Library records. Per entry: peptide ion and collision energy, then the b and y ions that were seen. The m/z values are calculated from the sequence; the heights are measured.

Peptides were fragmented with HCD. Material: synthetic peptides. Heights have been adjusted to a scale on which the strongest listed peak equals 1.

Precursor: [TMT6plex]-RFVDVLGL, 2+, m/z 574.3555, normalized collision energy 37
[132.10,0.06] y1,
[189.12,0.12] y2,
[302.21,0.02] y3,
[374.22,1.00] b4^2,
[386.27,0.02] b1,
[423.76,0.19] b5^2,
[480.30,0.15] b6^2,
[508.81,0.09] b7^2,
[615.37,0.01] y6,
[747.44,0.13] b4,
[846.50,0.07] b5,
[959.59,0.03] b6,
[1016.61,0.01] b7

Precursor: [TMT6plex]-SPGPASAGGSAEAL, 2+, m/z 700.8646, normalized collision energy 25
[132.10,0.22] y1,
[203.14,0.44] y2,
[317.20,0.80] b1,
[332.18,0.16] y3,
[403.22,0.07] y4,
[471.28,0.24] b3,
[490.25,0.07] y5,
[568.33,0.04] b4,
[604.29,0.07] y7,
[639.37,0.87] b5,
[675.33,0.07] y8,
[726.40,0.56] b6,
[762.36,0.07] y9,
[797.44,1.00] b7,
[854.46,0.44] b8,
[911.48,0.47] b9,
[998.51,0.64] b10,
[1069.55,0.53] b11,
[1084.53,0.16] y13,
[1198.59,0.33] b12

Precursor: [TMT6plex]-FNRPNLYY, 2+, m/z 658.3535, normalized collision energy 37
[182.08,0.46] y1,
[345.14,0.54] y2,
[377.24,0.79] b1,
[429.74,1.00] b5^2,
[486.28,0.54] b6^2,
[491.28,0.71] b2,
[567.82,0.75] b7^2,
[647.38,0.21] b3,
[669.32,0.39] y5,
[744.44,0.11] b4,
[825.43,0.25] y6,
[858.48,0.32] b5,
[939.47,0.61] y7,
[971.56,0.21] b6,
[1134.63,0.07] b7

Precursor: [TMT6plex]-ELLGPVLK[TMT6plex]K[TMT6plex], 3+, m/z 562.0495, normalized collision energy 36
[359.21,0.60] b1,
[367.27,0.08] y2^2,
[376.28,0.36] y1,
[423.81,0.21] y3^2,
[472.30,0.59] b2,
[521.87,0.45] y5^2,
[550.38,1.00] y6^2,
[585.38,0.54] b3,
[606.93,0.63] y7^2,
[642.40,0.46] b4,
[654.94,0.20] b8^2,
[663.47,0.62] y8^2,
[733.53,0.18] y2,
[838.52,0.15] b6,
[846.62,0.15] y3,
[951.61,0.09] b7,
[1042.74,0.14] y5,
[1099.76,0.21] y6,
[1212.84,0.04] y7

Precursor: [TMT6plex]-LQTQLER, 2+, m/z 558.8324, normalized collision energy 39
[175.12,1.00] y1,
[304.16,0.07] y2,
[343.25,0.36] b1,
[417.25,0.07] y3,
[471.31,0.45] b2,
[572.36,0.32] b3,
[646.35,0.11] y5,
[700.42,0.46] b4,
[774.41,0.17] y6,
[813.50,0.10] b5

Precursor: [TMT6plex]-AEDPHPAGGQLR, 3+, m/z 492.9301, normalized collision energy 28
[175.12,0.02] y1,
[349.70,0.17] y7^2,
[390.20,0.06] b5^2,
[418.23,0.07] y8^2,
[430.25,0.01] b2,
[466.76,0.62] y9^2,
[530.30,0.04] y5,
[545.28,1.00] b3,
[601.34,0.04] y6,
[642.33,0.06] b4,
[698.39,0.63] y7,
[779.39,0.04] b5

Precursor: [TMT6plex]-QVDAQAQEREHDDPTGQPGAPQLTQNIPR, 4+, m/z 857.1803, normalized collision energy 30
[175.12,0.02] y1,
[272.17,0.16] y2,
[358.23,0.02] b1,
[385.26,0.02] y3,
[457.30,0.02] b2,
[485.28,0.01] y8^2,
[499.30,0.04] y4,
[533.80,0.55] y9^2,
[569.32,0.04] y10^2,
[572.32,0.12] b3,
[584.61,0.17] b13^3,
[616.96,0.04] b14^3,
[627.36,0.06] y5,
[628.33,0.03] b9^2,
[643.36,0.02] b4,
[646.36,0.52] y12^2,
[650.64,0.07] b15^3,
[669.65,0.13] b16^3,
[692.85,0.03] b10^2,
[712.34,0.74] b17^3,
[728.40,0.19] y6,
[744.69,0.02] b18^3,
[761.38,0.07] b11^2,
[763.69,0.29] b19^3,
[771.42,0.03] b5,
[787.37,0.19] b20^3,
[818.90,0.24] b12^2,
[819.40,0.14] y22^3,
[837.95,0.02] y16^2,
[841.49,0.19] y7,
[862.41,0.02] b22^3,
[876.41,0.80] b13^2,
[924.94,0.02] b14^2,
[969.55,0.08] y8,
[975.46,0.07] b15^2,
[976.47,0.02] b25^3,
[990.47,0.01] y27^3,
[1003.97,0.19] b16^2,
[1014.49,0.02] b26^3,
[1052.18,0.02] b27^3,
[1066.60,1.00] y9,
[1068.00,0.90] b17^2,
[1099.56,0.02] b8,
[1137.64,0.06] y10,
[1145.04,0.09] b19^2,
[1180.56,0.35] b20^2,
[1194.66,0.11] y11,
[1291.71,0.51] y12,
[1476.79,0.01] y14,
[1751.81,0.02] b13

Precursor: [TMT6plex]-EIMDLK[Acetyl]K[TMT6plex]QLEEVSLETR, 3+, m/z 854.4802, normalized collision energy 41
[175.12,0.49] y1,
[276.17,0.98] y2,
[359.21,0.89] b1,
[405.21,0.08] y3,
[472.30,0.38] b2,
[518.29,0.10] y4,
[603.34,0.21] b3,
[605.33,0.15] y5,
[679.91,0.32] b7^2,
[704.39,0.28] y6,
[718.36,1.00] b4,
[743.94,0.35] b8^2,
[780.94,0.12] y11^2,
[800.48,0.18] b9^2,
[831.45,0.20] b5,
[833.44,0.26] y7,
[865.00,0.23] b10^2,
[866.00,0.18] y12^2,
[922.54,0.21] y13^2,
[929.52,0.30] b11^2,
[962.48,0.16] y8,
[979.06,0.09] b12^2,
[980.05,0.11] y14^2,
[1001.55,0.22] b6,
[1022.57,0.09] b13^2,
[1045.57,0.06] y15^2,
[1075.56,0.16] y9,
[1102.11,0.05] y16^2

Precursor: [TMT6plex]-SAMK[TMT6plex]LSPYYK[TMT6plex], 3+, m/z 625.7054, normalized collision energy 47
[317.20,0.66] b1,
[376.28,1.00] y1,
[388.24,0.95] b2,
[438.77,0.51] b4^2,
[495.31,0.22] b5^2,
[519.28,0.64] b3,
[538.83,0.34] b6^2,
[539.34,0.82] y2,
[668.89,0.05] b8^2,
[702.40,0.25] y3,
[799.46,0.63] y4,
[876.54,0.16] b4,
[886.49,0.29] y5,
[999.57,0.09] y6,
[1076.65,0.04] b6